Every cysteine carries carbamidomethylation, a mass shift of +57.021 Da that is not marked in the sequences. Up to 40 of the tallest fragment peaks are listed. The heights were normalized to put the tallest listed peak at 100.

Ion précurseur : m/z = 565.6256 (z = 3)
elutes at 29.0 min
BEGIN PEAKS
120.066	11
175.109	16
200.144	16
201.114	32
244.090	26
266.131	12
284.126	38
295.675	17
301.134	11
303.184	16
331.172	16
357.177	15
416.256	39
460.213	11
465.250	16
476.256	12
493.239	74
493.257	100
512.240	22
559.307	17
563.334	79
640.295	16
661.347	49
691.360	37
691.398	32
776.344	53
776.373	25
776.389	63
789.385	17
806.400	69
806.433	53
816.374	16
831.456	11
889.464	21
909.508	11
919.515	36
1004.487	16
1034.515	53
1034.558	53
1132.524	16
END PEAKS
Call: HQLNPADIDQFLQR
Probability: 0.99
Chemical formula: C74H115N23O23
Monoisotopic mass: 1693.8536 Da
Bond coverage: 9 of 13
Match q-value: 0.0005
Measured neutral mass: 1693.855 Da
Residues whose order the peaks leave open: H1-Q2, L3-N4, P5-A6, Q13-R14
Identified fragments: 493.257 b4, 563.334 y4, 806.400 y6, 1034.515 y8, 661.347 b6, 416.256 y3, 284.126 int PAD, 919.515 y7, 691.398 y5, 776.373 b7, 512.240 int PADID, 889.464 b8, 789.385 y6-NH3, 640.295 b11²⁺, 1004.487 b9, 1132.524 b10, 303.184 y2, 331.172 b6²⁺, 357.177 int IDQ, 266.131 b2

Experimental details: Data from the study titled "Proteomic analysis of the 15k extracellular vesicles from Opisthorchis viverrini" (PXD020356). The sample originates from Opisthorchis viverrini. The digesting enzyme was trypsin. Acquired on TripleTOF 6600.